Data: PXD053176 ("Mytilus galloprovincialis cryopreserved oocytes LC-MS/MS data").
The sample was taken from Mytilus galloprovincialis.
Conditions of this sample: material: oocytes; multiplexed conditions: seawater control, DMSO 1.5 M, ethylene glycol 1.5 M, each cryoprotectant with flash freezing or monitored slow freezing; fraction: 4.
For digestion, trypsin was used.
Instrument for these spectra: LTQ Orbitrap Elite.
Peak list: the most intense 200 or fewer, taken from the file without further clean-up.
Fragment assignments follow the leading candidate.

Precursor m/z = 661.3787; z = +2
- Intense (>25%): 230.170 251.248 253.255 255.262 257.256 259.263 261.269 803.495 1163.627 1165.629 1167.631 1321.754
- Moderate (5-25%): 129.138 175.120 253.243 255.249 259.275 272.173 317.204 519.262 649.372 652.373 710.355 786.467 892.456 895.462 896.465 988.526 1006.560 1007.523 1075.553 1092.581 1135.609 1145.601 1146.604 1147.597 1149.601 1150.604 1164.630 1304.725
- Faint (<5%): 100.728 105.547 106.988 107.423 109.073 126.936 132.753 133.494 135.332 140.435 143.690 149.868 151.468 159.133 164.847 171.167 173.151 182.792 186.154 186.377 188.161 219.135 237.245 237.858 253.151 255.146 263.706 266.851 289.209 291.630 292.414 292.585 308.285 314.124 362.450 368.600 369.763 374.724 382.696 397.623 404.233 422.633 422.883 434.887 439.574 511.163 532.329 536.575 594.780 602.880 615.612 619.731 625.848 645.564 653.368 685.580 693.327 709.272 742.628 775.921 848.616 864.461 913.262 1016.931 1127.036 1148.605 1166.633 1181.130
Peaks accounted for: 175.120 is y1 +R; 272.173 is y2 +P; 803.495 is y5 +SSK[+229.1629]; 317.204 is b1 +[+229.1629]-S; 404.233 is b2 +S; 519.262 is b3 +D; 693.327 is b5 +SS; 255.146 is y2-NH3; 786.467 is y5-NH3; 988.526 is y7-NH3; 289.209 is a1; 652.373 is precursor-H2O^2; 1321.754 is precursor; 230.170 is intact tag; 129.138 is tag reporter
ID: [+229.1629]-SSDSSK[+229.1629]PR
ID confidence: 90%
Lower-ranked matches: none close
Chemical formula: C49[13C]8H98N14[15N]2O19 | Monoisotopic mass: 1320.7403 Da | Share of listed intensity explained: 18% | Source protein: Major vault protein (MGAL_10B062589, A0A8B6C847) | Position in protein: 446-453 | Species: Mytilus galloprovincialis | Observed mass: 1320.743 Da | Order not shown by the fragments: none